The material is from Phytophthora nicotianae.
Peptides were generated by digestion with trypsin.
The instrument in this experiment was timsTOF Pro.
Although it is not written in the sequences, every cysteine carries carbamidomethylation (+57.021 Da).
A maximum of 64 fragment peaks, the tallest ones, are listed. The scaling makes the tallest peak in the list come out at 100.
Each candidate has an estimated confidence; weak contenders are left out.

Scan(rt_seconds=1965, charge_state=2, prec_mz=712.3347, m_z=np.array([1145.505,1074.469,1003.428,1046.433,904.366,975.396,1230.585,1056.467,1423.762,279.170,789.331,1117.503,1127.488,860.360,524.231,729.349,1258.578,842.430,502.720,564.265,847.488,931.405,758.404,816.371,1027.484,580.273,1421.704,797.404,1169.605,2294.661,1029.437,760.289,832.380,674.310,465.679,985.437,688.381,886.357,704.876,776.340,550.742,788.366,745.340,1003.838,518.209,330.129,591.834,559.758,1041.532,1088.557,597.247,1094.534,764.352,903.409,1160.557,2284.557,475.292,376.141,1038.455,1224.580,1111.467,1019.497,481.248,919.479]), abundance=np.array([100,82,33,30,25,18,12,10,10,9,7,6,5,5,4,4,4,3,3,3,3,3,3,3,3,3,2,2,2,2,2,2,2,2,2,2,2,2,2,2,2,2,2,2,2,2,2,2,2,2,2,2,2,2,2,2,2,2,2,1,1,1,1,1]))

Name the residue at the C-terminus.
Phenylalanine, F.

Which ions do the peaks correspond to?
279.170 → y(2)
1094.534 → y(10)
330.129 → b(3)
674.310 → b(6)
789.331 → b(7)
904.366 → b(8)
1003.428 → b(9)
1074.469 → b(10)
1145.505 → b(11)
1258.578 → b(12)
886.357 → b(8)-H2O
1056.467 → b(10)-H2O
1127.488 → b(11)-H2O
1117.503 → a(11)
1230.585 → a(12)

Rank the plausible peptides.
VDDSKEDDVAALF
Conf.: 99%

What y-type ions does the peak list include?
y2 and y10.